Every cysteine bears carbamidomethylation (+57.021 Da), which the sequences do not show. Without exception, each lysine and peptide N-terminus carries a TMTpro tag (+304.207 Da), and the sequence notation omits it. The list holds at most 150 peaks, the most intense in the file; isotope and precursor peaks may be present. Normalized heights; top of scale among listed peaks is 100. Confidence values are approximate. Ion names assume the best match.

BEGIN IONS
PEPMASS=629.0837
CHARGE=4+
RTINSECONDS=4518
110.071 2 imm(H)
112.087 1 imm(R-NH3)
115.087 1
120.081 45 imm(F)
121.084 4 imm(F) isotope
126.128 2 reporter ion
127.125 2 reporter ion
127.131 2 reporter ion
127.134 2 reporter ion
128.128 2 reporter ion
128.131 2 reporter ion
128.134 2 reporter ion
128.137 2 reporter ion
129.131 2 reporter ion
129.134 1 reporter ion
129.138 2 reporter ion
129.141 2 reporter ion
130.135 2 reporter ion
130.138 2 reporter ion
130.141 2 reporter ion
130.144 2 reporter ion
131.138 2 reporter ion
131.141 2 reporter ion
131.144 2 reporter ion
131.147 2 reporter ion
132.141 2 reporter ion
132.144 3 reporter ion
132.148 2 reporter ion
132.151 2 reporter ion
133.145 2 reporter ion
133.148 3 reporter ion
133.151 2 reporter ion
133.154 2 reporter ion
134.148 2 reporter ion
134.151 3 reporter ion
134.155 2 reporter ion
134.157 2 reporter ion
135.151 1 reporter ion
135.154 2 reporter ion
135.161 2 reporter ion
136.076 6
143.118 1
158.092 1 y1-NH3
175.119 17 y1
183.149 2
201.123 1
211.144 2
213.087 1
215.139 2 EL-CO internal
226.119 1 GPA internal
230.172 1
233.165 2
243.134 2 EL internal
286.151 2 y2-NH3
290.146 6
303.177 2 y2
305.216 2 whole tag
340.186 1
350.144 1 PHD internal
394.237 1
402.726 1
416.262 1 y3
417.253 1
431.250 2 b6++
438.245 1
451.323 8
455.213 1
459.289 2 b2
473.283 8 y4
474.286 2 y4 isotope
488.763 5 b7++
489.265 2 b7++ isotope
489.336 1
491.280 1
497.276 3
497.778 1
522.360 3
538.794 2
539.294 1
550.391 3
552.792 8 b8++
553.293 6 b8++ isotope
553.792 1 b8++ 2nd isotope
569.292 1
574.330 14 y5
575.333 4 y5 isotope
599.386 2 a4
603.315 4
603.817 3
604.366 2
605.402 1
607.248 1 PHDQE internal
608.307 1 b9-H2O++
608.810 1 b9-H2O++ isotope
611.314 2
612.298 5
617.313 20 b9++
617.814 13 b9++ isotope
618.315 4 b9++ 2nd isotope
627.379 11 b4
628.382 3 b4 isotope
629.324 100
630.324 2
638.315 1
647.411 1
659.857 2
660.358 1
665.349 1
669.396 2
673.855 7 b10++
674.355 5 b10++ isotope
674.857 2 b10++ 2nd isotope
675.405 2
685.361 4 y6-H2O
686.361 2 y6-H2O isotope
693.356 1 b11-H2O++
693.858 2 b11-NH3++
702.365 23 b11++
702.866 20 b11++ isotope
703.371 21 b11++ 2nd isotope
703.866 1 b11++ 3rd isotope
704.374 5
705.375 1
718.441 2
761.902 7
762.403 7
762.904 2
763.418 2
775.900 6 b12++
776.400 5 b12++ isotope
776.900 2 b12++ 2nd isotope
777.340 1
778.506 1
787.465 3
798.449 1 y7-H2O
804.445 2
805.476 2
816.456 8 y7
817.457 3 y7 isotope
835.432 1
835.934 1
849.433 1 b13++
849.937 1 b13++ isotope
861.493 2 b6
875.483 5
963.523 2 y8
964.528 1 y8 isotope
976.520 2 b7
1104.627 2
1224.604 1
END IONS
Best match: PGPAPHDQELGFFLETGLQR (confidence 0.99)
Elemental formula: C108[13C]7H174N28[15N]2O33
Bond coverage: 15 of 19
Protein: Tetratricopeptide repeat protein 7B (TTC7B, Q86TV6)
Protein's organism: Homo sapiens
Observed mass: 2512.306 Da

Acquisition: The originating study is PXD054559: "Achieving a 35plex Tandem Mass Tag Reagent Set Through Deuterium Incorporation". The material is from Homo sapiens. The sample: material: cells. The digest was prepared with trypsin. Note that fragmentation was by HCD.